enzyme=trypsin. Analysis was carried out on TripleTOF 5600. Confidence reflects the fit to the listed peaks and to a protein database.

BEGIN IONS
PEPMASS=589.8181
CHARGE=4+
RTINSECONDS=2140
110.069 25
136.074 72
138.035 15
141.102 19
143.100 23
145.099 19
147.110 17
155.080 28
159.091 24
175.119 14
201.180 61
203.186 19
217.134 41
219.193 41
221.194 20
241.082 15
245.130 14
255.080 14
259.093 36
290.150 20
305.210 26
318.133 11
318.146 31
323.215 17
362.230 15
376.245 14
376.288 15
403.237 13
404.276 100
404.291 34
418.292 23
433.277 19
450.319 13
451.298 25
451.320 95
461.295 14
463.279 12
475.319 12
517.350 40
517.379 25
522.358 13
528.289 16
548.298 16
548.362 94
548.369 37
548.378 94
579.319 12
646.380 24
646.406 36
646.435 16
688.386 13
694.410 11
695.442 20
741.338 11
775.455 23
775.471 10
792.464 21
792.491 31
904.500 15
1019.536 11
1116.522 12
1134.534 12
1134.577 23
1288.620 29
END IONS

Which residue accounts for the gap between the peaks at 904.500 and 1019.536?
Delta = 115.036; match: aspartate (D) (residue mass 115.027).

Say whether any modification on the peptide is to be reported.
Yes, an iTRAQ 8-plex tag on the N-terminus and an iTRAQ 8-plex tag on K15.

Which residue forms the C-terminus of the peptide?
K = lysine.

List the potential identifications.
(+304.21)-VLEEEDDPGYLPFPK(+304.21)
How sure: firm, 99%

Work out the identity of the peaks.
136.074: Imm-Y | 305.210: cleaved tag | 318.146: int. PGY | 376.288: a1 | 404.276: b1 | 451.320: y1 | 548.369: y2 | 646.406: b3 | 695.442: y3 | 775.455: b4 | 775.471: y4-NH3 | 792.491: y4 | 904.500: b5 | 1019.536: b6 | 1116.522: b7-H2O | 1134.534: b7 | 1288.620: b9

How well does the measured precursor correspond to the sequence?
Calculated m/z 589.8188 implies an error of -1.1 ppm.

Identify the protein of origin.
AAA+ ATPase domain-containing protein (Ahy_B03g064520, A0A444ZZQ0), residues 919 to 933; it is shared, with other genes numbering 1.

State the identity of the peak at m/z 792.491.
m/z 792.491 represents y4, namely the last 4 residues (PFPK), charge 1+.

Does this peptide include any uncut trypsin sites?
No missed cleavages.